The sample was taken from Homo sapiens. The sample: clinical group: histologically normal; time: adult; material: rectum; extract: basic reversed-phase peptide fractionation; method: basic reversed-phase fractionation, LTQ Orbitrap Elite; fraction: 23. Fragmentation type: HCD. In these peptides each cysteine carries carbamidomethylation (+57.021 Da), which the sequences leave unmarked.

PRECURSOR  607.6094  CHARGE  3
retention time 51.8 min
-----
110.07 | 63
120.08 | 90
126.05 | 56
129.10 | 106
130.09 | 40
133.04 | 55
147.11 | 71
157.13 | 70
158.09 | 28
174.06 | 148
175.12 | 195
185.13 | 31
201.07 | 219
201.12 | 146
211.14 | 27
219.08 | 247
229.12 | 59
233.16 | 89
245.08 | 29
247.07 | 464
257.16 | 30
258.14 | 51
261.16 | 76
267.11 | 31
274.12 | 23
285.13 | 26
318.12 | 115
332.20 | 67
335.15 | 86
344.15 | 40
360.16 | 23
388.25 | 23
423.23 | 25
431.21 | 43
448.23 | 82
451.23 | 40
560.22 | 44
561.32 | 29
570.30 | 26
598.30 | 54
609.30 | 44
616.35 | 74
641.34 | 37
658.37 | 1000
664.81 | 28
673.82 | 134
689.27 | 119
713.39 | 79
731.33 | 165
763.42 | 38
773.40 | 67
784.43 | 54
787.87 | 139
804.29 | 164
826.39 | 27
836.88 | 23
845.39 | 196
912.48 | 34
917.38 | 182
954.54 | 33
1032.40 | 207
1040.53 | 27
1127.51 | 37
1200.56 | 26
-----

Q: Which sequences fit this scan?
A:
1. MDIDECQRDPLLCR, 0.99

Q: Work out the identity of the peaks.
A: y5 (658.37), b2 (247.07), a2 (219.08), y13 2+ (845.39), y1 (175.12), y11 2+ (731.33), DI-CO internal (201.12), y12 2+ (787.87), y10 2+ (673.82), y2-NH3 (318.12), y2 (335.15), y3 (448.23), y6 (773.40), DI internal (229.12), immonium C(cam) (133.04), CQRD internal (560.22), y9 2+ (609.30), y3-NH3 (431.21), DID internal (344.15), y5-NH3 (641.34), y7-NH3 (912.48), y4 (561.32), DE internal (245.08), y10-H2O 2+ (664.81), y1-NH3 (158.09), PL internal (211.14), y8-NH3 (1040.53), y9-NH3 (1200.56), LC internal (274.12), b3 (360.16), y13-NH3 2+ (836.88)

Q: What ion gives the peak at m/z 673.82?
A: Identity of m/z 673.82: y10 2+ - the last 10 residues (ECQRDPLLCR), charge 2+.